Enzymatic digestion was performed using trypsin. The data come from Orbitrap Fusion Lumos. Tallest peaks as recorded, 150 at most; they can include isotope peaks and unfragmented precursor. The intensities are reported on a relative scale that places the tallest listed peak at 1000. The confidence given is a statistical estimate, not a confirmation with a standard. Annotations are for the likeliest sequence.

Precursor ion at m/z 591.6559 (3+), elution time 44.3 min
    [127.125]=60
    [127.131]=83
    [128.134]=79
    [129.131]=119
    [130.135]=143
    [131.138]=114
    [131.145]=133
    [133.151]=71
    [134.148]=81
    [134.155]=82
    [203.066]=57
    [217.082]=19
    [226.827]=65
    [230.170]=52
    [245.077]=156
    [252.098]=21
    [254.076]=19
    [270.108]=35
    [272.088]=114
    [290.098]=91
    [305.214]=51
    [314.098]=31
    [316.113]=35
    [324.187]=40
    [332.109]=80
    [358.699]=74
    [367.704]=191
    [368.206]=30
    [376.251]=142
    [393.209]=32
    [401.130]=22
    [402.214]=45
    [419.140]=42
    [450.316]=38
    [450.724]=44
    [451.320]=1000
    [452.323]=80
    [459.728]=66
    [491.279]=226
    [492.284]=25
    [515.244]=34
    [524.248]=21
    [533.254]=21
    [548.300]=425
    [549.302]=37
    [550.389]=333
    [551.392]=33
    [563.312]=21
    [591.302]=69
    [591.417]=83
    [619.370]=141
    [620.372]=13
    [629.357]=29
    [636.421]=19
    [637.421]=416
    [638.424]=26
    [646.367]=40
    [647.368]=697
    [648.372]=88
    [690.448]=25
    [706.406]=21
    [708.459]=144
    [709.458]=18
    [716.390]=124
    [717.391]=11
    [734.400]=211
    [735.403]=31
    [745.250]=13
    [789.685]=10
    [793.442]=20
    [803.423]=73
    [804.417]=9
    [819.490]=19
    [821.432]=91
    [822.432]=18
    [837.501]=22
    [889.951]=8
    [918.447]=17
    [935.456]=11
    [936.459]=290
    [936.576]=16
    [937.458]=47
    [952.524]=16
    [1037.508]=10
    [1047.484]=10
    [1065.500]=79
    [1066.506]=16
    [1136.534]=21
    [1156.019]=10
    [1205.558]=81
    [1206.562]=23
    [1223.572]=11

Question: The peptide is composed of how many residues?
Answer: Residue count: 12.

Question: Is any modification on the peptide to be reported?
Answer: Yep: a TMTpro tag on the N-terminus, deamidation on N2 and a TMTpro tag on K12.

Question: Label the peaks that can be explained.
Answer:
y1+ +K(tmtpro)	451.320
y2+ +V	550.389
y3+ +S	637.421
y4+ +A	708.459
y5+ +E	837.501
y6+ +D	952.524
b1+ +(tmtpro)-A	376.251
b2+ +N(deam)	491.279
b3+ +G	548.300
b4+ +V	647.368
b5+ +S	734.400
b6+ +S	821.432
b7+ +D	936.459
b8+ +E	1065.500
b9+ +A	1136.534
b10+ +S	1223.572
y4-H2O+	690.448
y5-H2O+	819.490
b4-H2O+	629.357
b5-H2O+	716.390
b6-H2O+	803.423
b7-H2O+	918.447
b8-H2O+	1047.484
b10-H2O+	1205.558
a4+	619.370
a5+	706.406
a6+	793.442
a8+	1037.508
internal SD	203.066
internal DE-CO	217.082
internal DE	245.077
internal SSD-H2O	272.088
internal SSD	290.098
internal SDE-H2O	314.098
internal DEA	316.113
internal SDE	332.109
internal SSDE	419.140
whole tag	305.214
reporter	127.125
reporter	127.131
reporter	128.134
reporter	129.131
reporter	130.135
reporter	131.138
reporter	131.145
reporter	133.151
reporter	134.148
reporter	134.155
y1+ iso1	452.323
b2+ iso1	492.284
b3+ iso1	549.302
y2+ iso1	551.392
a4+ iso1	620.372
y3+ iso1	638.424
b4+ iso1	648.372
y4+ iso1	709.458
b5-H2O+ iso1	717.391
b5+ iso1	735.403
b6+ iso1	822.432
b7+ iso1	937.458
b8+ iso1	1066.506
b10-H2O+ iso1	1206.562

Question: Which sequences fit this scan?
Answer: (tmtpro)-AN(deam)GVSSDEASVK(tmtpro) 0.99

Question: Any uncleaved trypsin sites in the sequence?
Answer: Zero.

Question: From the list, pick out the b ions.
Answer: b1, b2, b3, b4, b5, b6, b7, b8, b9 and b10.